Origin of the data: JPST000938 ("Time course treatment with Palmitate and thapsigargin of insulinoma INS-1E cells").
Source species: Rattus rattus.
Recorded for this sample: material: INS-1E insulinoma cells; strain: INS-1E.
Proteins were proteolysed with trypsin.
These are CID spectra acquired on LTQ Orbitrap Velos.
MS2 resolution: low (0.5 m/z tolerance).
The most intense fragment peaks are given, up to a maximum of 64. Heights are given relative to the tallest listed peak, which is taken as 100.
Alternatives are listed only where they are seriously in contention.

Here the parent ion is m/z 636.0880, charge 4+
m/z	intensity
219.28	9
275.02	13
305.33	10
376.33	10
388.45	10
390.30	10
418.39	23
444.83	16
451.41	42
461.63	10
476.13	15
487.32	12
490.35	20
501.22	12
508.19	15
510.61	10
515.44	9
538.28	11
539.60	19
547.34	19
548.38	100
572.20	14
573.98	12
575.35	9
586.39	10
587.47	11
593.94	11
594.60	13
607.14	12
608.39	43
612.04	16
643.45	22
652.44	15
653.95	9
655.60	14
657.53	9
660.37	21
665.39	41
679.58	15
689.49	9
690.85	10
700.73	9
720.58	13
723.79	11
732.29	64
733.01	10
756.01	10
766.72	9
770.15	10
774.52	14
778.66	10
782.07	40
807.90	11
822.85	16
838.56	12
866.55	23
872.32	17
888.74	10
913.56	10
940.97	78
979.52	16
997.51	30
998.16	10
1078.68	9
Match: (itraq8)-IEGDM(ox)IVC(cam)AAYAHELPK(itraq8)
Reliability: high, 99%
Monoisotopic mass: 2540.3228 Da
Neutral mass: 2540.323 Da
Fragment assignments: 548.38 = y(2), 940.97 = b(14)++, 732.29 = y(10)++, 451.41 = y(1), 782.07 = y(11)++, 997.51 = b(15)++, 418.39 = b(1), 866.55 = b(5), 643.45 = y(3)-H2O or y(9)-H2O++, 547.34 = b(2), 979.52 = b(6), 652.44 = y(9)++, 655.60 = b(9)++, 838.56 = y(12)++, 807.90 = b(12)++, 690.85 = b(10)++, 998.16 = y(15)++, 586.39 = b(3)-H2O, 390.30 = a(1), 1078.68 = b(7)